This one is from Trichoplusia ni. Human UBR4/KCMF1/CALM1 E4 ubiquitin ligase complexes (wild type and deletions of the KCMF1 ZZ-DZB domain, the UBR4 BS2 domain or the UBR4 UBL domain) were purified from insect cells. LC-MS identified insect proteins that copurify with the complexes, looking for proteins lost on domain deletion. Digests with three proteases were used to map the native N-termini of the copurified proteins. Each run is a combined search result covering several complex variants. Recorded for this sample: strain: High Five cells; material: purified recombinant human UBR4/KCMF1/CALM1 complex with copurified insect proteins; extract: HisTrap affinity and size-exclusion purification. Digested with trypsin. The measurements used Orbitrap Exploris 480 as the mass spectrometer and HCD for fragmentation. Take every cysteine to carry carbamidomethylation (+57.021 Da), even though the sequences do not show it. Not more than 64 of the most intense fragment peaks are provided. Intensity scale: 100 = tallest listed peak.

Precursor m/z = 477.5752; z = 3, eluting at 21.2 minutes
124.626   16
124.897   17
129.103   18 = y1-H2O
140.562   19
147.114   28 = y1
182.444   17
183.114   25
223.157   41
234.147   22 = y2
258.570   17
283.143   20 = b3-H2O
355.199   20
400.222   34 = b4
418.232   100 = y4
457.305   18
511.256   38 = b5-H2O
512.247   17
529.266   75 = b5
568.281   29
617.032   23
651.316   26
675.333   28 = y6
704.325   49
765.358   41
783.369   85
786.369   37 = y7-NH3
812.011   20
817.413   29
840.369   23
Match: QATVEVQEQPSSK, 0.99
Monoisotopic mass: 1429.7049 Da
Intensity explained: 43%
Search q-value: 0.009
Observed mass: 1429.704 Da